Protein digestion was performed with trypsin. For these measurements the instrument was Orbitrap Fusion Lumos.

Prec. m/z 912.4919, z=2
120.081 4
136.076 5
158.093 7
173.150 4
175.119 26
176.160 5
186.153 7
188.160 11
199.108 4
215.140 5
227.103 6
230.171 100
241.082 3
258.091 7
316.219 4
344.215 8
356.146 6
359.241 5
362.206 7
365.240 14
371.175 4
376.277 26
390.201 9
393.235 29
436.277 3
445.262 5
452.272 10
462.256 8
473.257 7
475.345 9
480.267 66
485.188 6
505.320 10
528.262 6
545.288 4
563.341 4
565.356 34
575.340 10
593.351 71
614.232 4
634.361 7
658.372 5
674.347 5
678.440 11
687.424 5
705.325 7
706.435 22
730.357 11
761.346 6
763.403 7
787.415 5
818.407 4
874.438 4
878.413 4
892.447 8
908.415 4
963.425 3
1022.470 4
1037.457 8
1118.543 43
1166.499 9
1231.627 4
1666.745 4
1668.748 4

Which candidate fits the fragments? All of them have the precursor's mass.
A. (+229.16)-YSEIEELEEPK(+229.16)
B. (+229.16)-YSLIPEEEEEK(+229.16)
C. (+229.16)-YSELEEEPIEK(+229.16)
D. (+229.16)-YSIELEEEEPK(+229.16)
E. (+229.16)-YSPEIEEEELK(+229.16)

Answer: B

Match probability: 99%
Peaks accounted for:
230.171  tag ion
593.351  b3
480.267  b2
1118.543  y7
565.356  a3
393.235  b1
376.277  y1
706.435  b4
365.240  a1
678.440  a4
575.340  b3-H2O
452.272  a2
505.320  y2
462.256  b2-H2O
892.447  y5
634.361  y3
763.403  y4
227.103  int(PE)
356.146  int(PEE)
485.188  int(PEEE)
136.076  imm Y
874.438  y5-H2O
614.232  int(PEEEE)
199.108  int(PE-CO)
1231.627  y8